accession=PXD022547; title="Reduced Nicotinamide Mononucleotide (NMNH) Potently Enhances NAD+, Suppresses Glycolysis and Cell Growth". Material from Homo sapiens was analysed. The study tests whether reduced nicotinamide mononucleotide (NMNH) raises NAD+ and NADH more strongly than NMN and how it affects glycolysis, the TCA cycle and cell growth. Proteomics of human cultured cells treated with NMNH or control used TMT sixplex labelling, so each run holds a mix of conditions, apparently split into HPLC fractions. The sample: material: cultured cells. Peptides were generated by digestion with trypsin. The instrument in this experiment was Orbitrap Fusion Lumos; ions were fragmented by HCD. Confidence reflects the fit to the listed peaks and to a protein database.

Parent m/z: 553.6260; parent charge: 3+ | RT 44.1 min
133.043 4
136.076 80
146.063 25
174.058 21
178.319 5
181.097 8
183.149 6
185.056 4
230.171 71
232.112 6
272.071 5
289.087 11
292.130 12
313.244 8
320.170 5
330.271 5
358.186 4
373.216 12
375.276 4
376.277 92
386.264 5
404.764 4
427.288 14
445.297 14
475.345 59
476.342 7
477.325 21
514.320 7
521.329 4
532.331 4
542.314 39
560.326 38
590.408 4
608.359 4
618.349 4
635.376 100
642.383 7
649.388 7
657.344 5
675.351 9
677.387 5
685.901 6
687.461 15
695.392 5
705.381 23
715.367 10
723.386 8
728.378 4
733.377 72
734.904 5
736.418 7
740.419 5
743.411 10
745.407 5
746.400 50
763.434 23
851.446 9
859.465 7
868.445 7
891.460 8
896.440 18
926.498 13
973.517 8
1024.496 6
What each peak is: y(1)+ = 376.277 | y(2)+ = 475.345 | y(3)+ = 635.376 | y(4)+ = 763.434 | y(5)+ = 926.498 | y(6)++ = 642.383 | y(7)++ = 685.901 | y(8)++ = 743.411 | b(1)+ = 174.058 | b(2)+ = 289.087 | b(4)+ = 733.377 | b(5)+ = 896.440 | b(6)+ = 1024.496 | y(3)-NH3+ = 618.349 | y(7)-NH3++ = 677.387 | y(8)-NH3++ = 734.904 | b(4)-H2O+ = 715.367 | b(4)-H2O++ = 358.186 | a(1)+ = 146.063 | a(4)+ = 705.381 | a(5)+ = 868.445 | internal YQ = 292.130 | internal SK(tmt)-H2O = 427.288 | internal SK(tmt) = 445.297 | internal K(tmt)Y = 521.329 | internal DSK(tmt)-H2O = 542.314 | internal DSK(tmt) = 560.326 | internal SK(tmt)Y = 608.359 | internal K(tmt)YQ = 649.388 | internal DSK(tmt)Y = 723.386 | internal SK(tmt)YQ = 736.418 | imm. C(cam) = 133.043 | imm. Y = 136.076 | whole tag = 230.171
Sequences that fit:
1. (ac)-MDSK(tmt)YQC(cam)VK(tmt) (confident, 99%)
Theoretical neutral mass: 1657.8573 Da
Precursor mass error: -0.7 ppm
Cleavages seen: 8 of 8
Observed mass: 1657.856 Da
Order not shown by the fragments: none